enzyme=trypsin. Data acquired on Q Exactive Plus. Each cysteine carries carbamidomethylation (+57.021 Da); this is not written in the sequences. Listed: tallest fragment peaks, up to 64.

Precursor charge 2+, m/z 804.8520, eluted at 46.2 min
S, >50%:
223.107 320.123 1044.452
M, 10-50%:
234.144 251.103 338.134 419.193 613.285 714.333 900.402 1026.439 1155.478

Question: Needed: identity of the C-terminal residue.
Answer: That is lysine (K).

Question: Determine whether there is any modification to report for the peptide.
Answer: No modification to report.

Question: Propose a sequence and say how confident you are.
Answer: SYSVQGSGETTYDSK
Confidence: near certain

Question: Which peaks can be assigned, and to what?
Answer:
a2	223.107
y2	234.144
b2	251.103
b3-18	320.123
b3	338.134
b4-18	419.193
y5	613.285
y6	714.333
y8	900.402
y10-18	1026.439
y10	1044.452
y11-17	1155.478

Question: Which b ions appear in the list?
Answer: b2 and b3.